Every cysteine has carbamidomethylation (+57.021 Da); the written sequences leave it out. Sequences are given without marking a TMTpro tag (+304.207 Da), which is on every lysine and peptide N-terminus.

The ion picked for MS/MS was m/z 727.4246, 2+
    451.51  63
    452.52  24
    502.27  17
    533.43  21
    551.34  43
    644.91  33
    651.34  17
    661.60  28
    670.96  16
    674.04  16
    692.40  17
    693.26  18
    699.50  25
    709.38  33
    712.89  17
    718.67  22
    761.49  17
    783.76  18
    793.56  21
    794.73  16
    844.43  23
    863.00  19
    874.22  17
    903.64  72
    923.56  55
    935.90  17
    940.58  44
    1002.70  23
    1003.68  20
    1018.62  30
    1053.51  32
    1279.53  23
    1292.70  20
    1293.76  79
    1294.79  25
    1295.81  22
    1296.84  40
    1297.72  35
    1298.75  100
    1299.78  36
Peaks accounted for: {"661.60": "y5", "903.64": "y7", "1018.62": "y8", "551.34": "b2", "793.56": "b4", "940.58": "b5", "1053.51": "b6", "533.43": "b2-H2O", "718.67": "precursor-H2O 2+"}
Leading candidate: MDELFILIR - high
PTMs: only the fixed ones; Calculated mass: 1452.8335 Da; Mass error: +0.8 ppm; Bond coverage: 5 of 8; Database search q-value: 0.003; From protein: MIF4G domain-containing protein (Mif4gd, Q3UBZ5); Species: Mus musculus; Precursor neutral mass: 1452.835 Da

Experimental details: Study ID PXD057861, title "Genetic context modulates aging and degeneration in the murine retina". Sample from Mus musculus. Experimental condition: material: retina; mixed conditions: nine mouse strains at 4, 12 and 18 months, both sexes, plus pooled carrier channel. Digestion enzyme: trypsin. Fragment spectra were generated by CID and measured on Orbitrap Eclipse. Fragment m/z values are accurate only to about 0.5.